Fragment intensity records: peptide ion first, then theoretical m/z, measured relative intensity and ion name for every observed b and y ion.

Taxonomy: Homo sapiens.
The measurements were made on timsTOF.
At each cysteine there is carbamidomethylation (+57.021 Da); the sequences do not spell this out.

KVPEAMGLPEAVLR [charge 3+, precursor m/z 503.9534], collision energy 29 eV
294.179	38	y5++
342.706	94	y6++
387.271	83	y3
458.309	45	y4
525.303	32	b5
587.351	26	y5
656.344	53	b6
684.404	100	y6
691.379	46	y13++
713.365	35	b7
797.488	33	y7
826.449	36	b8
1056.587	40	y10

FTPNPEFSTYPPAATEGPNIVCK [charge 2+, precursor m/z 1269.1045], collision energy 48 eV
686.314	100	b6
916.456	85	y8
920.415	33	b8
1017.503	58	y9
1021.463	92	b9
1184.526	94	b10
1353.683	92	y13

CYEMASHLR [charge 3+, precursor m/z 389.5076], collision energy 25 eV
213.135	5	y3++
256.651	12	y4++
288.203	22	y2
292.169	15	y5++
324.101	4	b2
357.689	17	y6++
422.211	4	y7++
425.262	28	y3
453.144	19	b3
503.742	5	y8++
512.294	64	y4
583.331	100	y5
655.221	4	b5
714.372	62	y6
843.414	13	y7

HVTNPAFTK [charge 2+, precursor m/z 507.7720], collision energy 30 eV
237.135	21	b2
248.160	40	y2
338.182	22	b3
395.229	29	y3
452.225	100	b4
466.266	22	y4
549.278	30	b5
563.319	53	y5
620.315	60	b6
677.362	10	y6
767.383	19	b7
778.409	77	y7
868.431	17	b8
877.478	37	y8

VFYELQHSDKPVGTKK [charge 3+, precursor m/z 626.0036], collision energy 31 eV
532.345	30	y5
539.250	51	b4
548.809	84	y10++
612.838	88	y11++
629.398	50	y6
669.380	95	y12++
733.902	58	y13++
815.433	69	y14++
888.968	66	y15++
959.552	62	y9
1096.611	100	y10

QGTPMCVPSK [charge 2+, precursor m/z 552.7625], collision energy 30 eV
234.145	37	y2
287.135	25	b3
331.198	45	y3
384.188	14	b4
430.266	28	y4
515.228	14	b5
590.297	12	y5
675.259	11	b6
721.337	26	y6
774.327	21	b7
818.390	100	y7
919.438	12	y8
976.459	12	y9

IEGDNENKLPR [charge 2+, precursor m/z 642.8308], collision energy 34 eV
272.172	70	y2
385.256	71	y3
513.351	45	y4
529.225	42	b5
627.394	58	y5
658.268	33	b6
756.436	29	y6
870.479	100	y7
900.406	39	b8
985.506	23	y8
1013.490	17	b9
1042.528	88	y9
1171.570	33	y10